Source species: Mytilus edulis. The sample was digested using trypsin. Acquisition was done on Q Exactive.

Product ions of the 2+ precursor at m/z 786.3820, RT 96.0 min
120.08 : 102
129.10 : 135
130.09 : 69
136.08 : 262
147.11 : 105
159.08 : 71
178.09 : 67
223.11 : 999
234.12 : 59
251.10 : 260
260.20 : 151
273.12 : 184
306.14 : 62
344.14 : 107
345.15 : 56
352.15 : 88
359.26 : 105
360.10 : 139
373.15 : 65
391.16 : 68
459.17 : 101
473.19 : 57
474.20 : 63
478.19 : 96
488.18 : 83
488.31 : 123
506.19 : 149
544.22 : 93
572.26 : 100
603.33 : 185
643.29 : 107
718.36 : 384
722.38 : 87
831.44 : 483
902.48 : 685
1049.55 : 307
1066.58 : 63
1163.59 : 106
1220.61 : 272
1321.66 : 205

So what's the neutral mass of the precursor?
1570.749 Da, the result of (m/z minus 1.00728) times 2.

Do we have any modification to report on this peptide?
No reportable modification.

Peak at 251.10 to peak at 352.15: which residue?
The two peaks differ by 101.05; this matches threonine (T), residue mass 101.05.

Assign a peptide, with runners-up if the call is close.
SYTGNFAIDDEVLK (secure)

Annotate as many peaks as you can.
147.11 y1, 260.20 y2, 359.26 y3, 488.31 y4, 603.33 y5, 718.36 y6, 831.44 y7, 902.48 y8, 1049.55 y9, 1163.59 y10, 1220.61 y11, 1321.66 y12, 251.10 b2, 352.15 b3, 129.10 y1-H2O, 130.09 y1-NH3, 391.16 b4-H2O, 506.19 b5-NH3, 223.11 a2, 159.08 internal TG, 273.12 internal TGN, 344.14 internal IDD, 360.10 internal DDE, 459.17 internal DDEV, 473.19 internal IDDE, 120.08 immonium F, 136.08 immonium Y

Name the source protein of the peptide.
Hydroxysteroid dehydrogenase-like protein 2 (MEDL_53305, A0A8S3U654), residues 252 to 265.

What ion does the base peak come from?
m/z 223.11 is labelled a2, which refers to the first 2 residues (SY), charge 1+, minus CO.

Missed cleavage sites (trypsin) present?
Count: 0.

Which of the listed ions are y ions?
y1, y2, y3, y4, y5, y6, y7, y8, y9, y10, y11 and y12.